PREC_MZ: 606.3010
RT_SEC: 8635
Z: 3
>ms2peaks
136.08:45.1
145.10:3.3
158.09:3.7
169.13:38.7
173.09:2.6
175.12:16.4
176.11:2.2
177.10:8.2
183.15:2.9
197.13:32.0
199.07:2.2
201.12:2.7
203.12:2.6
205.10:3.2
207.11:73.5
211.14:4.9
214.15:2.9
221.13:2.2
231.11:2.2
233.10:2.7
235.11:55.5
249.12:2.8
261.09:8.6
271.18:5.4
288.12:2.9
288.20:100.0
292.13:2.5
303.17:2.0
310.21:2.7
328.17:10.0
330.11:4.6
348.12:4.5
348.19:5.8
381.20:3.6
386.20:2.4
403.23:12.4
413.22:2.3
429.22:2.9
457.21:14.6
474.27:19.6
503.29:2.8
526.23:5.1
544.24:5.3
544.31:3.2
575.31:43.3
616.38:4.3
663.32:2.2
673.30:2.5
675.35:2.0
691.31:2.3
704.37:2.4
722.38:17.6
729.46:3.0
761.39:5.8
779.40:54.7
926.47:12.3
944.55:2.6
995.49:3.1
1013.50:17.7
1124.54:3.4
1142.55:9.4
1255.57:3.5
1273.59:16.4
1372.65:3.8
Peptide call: AYLPVMESFGFTADLR
Confidence in the match: very high
Calculated monoisotopic mass: 1815.8866 Da | Mass error: -3.0 ppm | Share of listed intensity explained: 95% | Bond coverage: 14 of 15 | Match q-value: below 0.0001 | Protein's organism: Dicentrarchus labrax | Measured neutral mass: 1815.881 Da | Residues whose order the peaks leave open: A1-Y2
Explained peaks:
mz,ion
288.20,y(2)
207.11,a(2)
235.11,b(2)
779.40,y(7)
136.08,immonium Y
575.31,y(5)
169.13,internal-PV-CO
197.13,internal-PV
474.27,y(4)
1013.50,y(9)
722.38,y(6)
175.12,y(1)
1273.59,y(11)
457.21,internal-PVME
403.23,y(3)
926.47,y(8)
328.17,internal-PVM
1142.55,y(10)
261.09,internal-ME
177.10,internal-FG-CO
348.19,b(3)
761.39,y(7)-H2O
271.18,y(2)-NH3
544.24,internal-PVMES
211.14,internal-LP
330.11,internal-MES-H2O
348.12,internal-MES
1372.65,y(12)
158.09,y(1)-NH3
381.20,y(7)-H2O 2+
1255.57,y(11)-H2O
1124.54,y(10)-H2O
145.10,internal-TA-CO
544.31,b(5)
205.10,internal-FG
995.49,y(9)-H2O
183.15,internal-LP-CO
288.12,internal-TAD
249.12,internal-FT
310.21,internal-LPV
233.10,internal-ME-CO
203.12,internal-VM-CO
173.09,internal-TA
292.13,internal-SFG
386.20,y(3)-NH3
704.37,y(6)-H2O
691.31,internal-PVMESF
231.11,internal-VM
221.13,internal-FT-CO
675.35,b(6)

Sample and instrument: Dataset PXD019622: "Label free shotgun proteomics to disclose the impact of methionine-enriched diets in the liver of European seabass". The sample is from Dicentrarchus labrax. Sample conditions: material: liver; time: 85 days of feeding. For digestion, trypsin was used. For these measurements the instrument was Q Exactive.